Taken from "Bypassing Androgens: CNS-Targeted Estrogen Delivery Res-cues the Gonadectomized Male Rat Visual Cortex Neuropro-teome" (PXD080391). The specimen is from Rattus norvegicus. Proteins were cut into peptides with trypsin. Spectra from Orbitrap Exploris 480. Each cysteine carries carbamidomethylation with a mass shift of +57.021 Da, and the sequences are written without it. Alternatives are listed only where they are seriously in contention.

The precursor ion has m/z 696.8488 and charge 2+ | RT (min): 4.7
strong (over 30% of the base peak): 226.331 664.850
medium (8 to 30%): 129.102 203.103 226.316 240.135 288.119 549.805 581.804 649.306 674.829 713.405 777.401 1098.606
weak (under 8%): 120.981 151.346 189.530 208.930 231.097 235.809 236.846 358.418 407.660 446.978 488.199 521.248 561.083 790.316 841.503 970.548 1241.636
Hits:
  TEGAEKKQQM[+15.9949]AR	0.99
Molecular formula: C55H97N19O21S
Monoisotopic mass: 1391.6827 Da
Explained intensity: 48%
Bond coverage: 6 of 11
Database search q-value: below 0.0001
Protein: 14-3-3 protein zeta/delta (Ywhaz, P63102)
Position in protein: 69-80
Species: Rattus norvegicus
Precursor neutral mass: 1391.683 Da
Order not shown by the fragments: T1-E2, A4-E5, Q9-R12
Ions assigned: 203.103 [a2] | 231.097 [b2] | 288.119 [b3] | 488.199 [b5] | 521.248 [y4] | 549.805 [y10-CH4SO++] | 581.804 [y10++] | 649.306 [y5] | 664.850 [precursor-CH4SO++] | 713.405 [y6-CH4SO] | 777.401 [y6] | 841.503 [y7-CH4SO] | 970.548 [y8-CH4SO] | 1098.606 [y10-CH4SO]